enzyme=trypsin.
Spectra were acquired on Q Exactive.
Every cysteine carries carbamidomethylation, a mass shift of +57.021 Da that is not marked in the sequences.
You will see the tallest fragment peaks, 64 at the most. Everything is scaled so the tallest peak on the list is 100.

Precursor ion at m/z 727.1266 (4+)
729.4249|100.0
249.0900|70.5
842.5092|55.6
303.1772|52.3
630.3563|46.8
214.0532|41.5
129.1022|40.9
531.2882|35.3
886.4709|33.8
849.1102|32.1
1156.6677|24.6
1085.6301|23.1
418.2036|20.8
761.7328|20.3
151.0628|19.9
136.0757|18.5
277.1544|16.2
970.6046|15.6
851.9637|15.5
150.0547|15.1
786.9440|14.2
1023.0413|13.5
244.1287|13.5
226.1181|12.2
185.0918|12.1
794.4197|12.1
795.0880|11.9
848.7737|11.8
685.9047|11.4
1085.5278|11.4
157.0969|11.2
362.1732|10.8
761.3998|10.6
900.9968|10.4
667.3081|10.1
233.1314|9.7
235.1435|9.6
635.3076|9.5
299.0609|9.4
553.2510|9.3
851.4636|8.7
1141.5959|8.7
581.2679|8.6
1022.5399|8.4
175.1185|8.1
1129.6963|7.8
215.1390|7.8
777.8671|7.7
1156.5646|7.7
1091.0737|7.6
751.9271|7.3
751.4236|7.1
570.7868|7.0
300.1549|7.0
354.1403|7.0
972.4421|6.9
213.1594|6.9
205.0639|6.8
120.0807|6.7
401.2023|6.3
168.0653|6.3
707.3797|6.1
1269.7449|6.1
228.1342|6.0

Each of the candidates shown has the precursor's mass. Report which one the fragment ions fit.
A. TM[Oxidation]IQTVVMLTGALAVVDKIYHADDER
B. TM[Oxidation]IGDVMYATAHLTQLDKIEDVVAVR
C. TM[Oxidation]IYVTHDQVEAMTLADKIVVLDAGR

The answer is C. b and y ions with a match: 5 for A, 5 for B and 27 for C.

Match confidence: 0.99
Labelled peaks: imm(Y) = 136.08, y1 = 175.12, b2-CH4SO = 185.09, IV internal = 213.16, TL internal = 215.14, QV internal = 228.13, DK internal = 244.13, b2 = 249.09, IY internal = 277.15, VEA internal = 300.15, y3 = 303.18, THD internal = 354.14, b3 = 362.17, TLAD internal = 401.20, y4 = 418.20, y5 = 531.29, b9++ = 553.25, y6 = 630.36, b11++ = 667.31, y13++ = 685.90, y7 = 729.42, y14++ = 751.42, y14++ iso1 = 751.93, y21+++ = 761.40, y21+++ iso1 = 761.73, y15++ = 786.94, y22+++ = 794.42, y8 = 842.51, y23+++ = 848.77, y23+++ iso1 = 849.11, y16++ = 851.46, y16++ iso1 = 851.96, y24+++ = 886.47, y17++ = 901.00, y9 = 970.60, y19++ = 1022.54, y19++ iso1 = 1023.04, y10 = 1085.63, y20++ = 1091.07, y21++ = 1141.60, y11 = 1156.67, y12 = 1269.74